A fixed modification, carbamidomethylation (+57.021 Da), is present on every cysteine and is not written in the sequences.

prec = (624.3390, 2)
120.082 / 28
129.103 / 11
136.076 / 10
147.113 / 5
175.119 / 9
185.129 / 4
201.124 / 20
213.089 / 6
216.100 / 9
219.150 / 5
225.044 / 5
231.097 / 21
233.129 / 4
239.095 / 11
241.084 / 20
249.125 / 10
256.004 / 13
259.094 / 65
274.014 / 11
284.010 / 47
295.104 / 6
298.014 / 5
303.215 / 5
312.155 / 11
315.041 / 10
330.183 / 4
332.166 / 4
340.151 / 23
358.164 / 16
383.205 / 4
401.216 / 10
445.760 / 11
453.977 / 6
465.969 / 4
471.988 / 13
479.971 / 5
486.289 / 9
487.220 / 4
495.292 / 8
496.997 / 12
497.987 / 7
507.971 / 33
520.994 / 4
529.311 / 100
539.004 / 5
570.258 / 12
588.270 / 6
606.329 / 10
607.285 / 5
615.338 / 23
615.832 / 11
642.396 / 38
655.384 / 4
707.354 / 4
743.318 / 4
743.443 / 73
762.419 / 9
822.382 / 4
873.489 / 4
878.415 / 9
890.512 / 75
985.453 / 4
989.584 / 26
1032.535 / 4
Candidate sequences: {"EEVFTLPERK": "firm"}
Mods: none
Monoisotopic mass: 1246.6558 Da
Intensity explained: 61%
Bond coverage: 7 of 9
Taxon: Homo sapiens
Neutral mass: 1246.663 Da
Peak annotations: 120.082 (F immonium), 129.103 (y1-H2O), 147.113 (y1), 231.097 (a2), 241.084 (b2-H2O), 249.125 (int FT), 259.094 (b2), 303.215 (y2), 340.151 (b3-H2O), 358.164 (b3), 383.205 (int PER), 445.760 (y7(2+)), 486.289 (y8-H2O(2+)), 487.220 (b4-H2O), 495.292 (y8(2+)), 529.311 (y4), 588.270 (b5-H2O), 615.338 (precursor-H2O(2+)), 642.396 (y5), 743.443 (y6), 873.489 (y7-NH3), 890.512 (y7), 989.584 (y8)

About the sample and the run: The sample comes from Homo sapiens. Fragmentation was carried out by HCD.